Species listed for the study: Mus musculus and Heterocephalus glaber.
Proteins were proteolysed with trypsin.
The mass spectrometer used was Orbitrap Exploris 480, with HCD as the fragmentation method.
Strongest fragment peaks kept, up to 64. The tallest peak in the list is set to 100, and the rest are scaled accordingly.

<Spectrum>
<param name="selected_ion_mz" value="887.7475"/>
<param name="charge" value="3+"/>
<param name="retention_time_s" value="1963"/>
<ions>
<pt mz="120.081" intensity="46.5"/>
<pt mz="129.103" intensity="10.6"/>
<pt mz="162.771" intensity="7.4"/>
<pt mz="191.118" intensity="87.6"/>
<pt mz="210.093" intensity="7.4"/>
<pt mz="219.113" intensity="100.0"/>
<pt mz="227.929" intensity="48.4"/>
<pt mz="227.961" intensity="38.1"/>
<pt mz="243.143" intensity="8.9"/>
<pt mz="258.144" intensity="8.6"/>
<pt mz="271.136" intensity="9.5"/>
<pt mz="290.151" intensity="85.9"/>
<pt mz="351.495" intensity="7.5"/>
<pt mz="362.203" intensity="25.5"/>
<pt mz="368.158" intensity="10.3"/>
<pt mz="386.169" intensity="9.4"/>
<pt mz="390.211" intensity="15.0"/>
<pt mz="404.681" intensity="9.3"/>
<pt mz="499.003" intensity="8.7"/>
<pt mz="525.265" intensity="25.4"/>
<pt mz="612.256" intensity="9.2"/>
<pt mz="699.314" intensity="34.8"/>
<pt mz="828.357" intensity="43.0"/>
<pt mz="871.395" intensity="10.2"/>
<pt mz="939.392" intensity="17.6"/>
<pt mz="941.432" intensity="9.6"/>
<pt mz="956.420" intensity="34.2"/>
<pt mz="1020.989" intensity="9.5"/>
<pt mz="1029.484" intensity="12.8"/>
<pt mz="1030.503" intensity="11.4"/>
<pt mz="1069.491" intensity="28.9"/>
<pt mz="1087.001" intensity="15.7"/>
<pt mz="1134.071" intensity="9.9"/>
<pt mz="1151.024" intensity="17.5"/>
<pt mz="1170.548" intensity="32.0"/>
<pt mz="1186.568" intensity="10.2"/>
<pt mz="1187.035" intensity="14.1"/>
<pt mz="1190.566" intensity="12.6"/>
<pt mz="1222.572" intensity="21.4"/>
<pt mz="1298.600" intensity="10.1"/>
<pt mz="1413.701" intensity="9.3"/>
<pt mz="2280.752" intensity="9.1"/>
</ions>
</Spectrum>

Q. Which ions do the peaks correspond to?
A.
362.20 y(3)
525.27 y(4)
699.31 y(5)
828.36 y(6)
956.42 y(7)
1069.49 y(8)
1170.55 y(9)
1298.60 y(10)
1029.48 y(16)^2+
1087.00 y(17)^2+
1151.02 y(19)^2+
219.11 b(2)
290.15 b(3)
129.10 y(1)-18
258.14 y(2)-17
939.39 y(7)-17
191.12 a(2)
120.08 F immonium

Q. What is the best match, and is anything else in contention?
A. AFAAGADIKEM[+15.9949]QNQTLQEC[+71.0371]YSQK, probability 90%

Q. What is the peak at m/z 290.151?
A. m/z 290.151 corresponds to b(3), i.e. the first 3 residues (AFA), charge 1+.

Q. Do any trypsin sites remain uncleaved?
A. 1, C-terminal to K9.